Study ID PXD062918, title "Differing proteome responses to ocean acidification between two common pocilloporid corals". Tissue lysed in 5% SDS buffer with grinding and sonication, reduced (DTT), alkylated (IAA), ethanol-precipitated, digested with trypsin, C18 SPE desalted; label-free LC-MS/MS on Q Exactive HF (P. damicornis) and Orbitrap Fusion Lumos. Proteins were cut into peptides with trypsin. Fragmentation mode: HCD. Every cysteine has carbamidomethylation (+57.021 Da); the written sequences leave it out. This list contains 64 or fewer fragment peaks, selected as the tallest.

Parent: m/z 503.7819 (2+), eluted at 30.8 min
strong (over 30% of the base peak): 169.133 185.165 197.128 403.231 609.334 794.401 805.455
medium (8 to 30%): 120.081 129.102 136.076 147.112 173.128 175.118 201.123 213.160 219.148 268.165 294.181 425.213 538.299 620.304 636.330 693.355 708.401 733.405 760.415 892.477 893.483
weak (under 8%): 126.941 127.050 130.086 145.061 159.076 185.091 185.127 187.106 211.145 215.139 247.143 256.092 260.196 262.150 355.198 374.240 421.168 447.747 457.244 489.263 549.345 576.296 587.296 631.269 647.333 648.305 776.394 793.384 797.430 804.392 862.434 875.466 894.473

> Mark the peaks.
ion	m/z
F immonium	120.081
y1-H2O	129.102
y1-NH3	130.086
y1	147.112
a2	185.165
b2	213.160
y2	260.196
y3	374.240
internal TGFD	421.168
y4	489.263
y5	636.330
y6	693.355
y7-H2O	776.394
y7	794.401
y8-H2O	875.466

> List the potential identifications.
IVTGFDNLK
Estimated confidence: 0.99

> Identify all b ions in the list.
b2.